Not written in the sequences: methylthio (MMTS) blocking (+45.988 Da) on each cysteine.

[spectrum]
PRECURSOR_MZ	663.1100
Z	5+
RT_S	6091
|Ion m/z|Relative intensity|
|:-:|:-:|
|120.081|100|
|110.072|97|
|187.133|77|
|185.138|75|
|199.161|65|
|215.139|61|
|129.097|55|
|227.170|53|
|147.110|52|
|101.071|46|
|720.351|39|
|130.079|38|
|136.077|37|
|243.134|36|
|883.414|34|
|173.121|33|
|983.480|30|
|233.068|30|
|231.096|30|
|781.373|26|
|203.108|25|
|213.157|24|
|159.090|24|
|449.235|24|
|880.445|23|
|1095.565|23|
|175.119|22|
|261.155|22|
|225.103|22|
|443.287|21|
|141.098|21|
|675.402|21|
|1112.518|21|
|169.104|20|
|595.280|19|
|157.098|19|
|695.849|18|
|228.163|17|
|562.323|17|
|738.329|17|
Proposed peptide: APSHVYGGHSSHVTNVDFLCEDTHLISTGGK
Assignment confidence: weak
Measured neutral mass: 3310.514 Da
Labelled peaks: {"y1": 147.110, "y3": 261.155, "y5": 449.235, "y6": 562.323, "y7": 675.402, "immonium H": 110.072, "immonium F": 120.081, "immonium Y": 136.077}

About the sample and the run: The biological material was derived from Gallus gallus. Sample details: strain: specific-pathogen-free White Leghorn; material: spleen; time: 4 days post-infection. Enzyme used for proteolysis: trypsin. The experiment used Q Exactive as its mass spectrometer.